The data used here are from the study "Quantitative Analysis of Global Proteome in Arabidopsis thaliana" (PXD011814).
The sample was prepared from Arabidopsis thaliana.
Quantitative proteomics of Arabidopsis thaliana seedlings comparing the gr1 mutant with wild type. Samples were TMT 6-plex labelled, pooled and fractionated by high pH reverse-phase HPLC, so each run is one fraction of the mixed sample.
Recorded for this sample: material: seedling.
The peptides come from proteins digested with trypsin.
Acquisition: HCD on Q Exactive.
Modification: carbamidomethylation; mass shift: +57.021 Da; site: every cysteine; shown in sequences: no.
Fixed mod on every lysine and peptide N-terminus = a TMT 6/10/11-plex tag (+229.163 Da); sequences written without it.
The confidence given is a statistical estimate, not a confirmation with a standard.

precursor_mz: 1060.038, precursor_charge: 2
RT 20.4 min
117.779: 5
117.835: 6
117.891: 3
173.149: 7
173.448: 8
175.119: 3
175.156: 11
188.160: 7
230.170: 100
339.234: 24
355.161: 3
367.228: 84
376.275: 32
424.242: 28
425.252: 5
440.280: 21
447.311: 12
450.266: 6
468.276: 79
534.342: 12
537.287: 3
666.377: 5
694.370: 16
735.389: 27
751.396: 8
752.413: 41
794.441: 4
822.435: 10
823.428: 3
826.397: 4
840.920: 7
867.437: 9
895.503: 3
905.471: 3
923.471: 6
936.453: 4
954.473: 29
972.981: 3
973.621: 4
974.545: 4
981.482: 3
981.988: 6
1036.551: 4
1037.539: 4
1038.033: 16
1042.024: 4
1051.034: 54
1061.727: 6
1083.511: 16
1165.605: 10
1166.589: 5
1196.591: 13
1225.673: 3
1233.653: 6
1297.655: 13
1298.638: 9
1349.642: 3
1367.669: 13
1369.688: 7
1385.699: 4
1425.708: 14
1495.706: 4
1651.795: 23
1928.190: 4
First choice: HTPEGATLESDW[Dioxidation]SAK
ID confidence: 90%
Modifications: dioxidation on W12
Bonds covered: 13 of 14
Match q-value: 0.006
Peak annotations:
230.170	cleaved tag
339.234	a1
355.161	internal PEGA
367.228	b1
376.275	y1
440.280	a2
447.311	y2
450.266	b2-18
468.276	b2
534.342	y3
666.377	a4
694.370	b4
735.389	y4-17
751.396	b5
752.413	y4
822.435	b6
826.397	y13^2
867.437	y5
905.471	b7-18
923.471	b7
936.453	y6-18
954.473	y6
1036.551	b8
1051.034	prec-18^2
1083.511	y7
1165.605	b9
1196.591	y8
1297.655	y9
1349.642	b11-18
1367.669	b11
1425.708	y11
1651.795	y13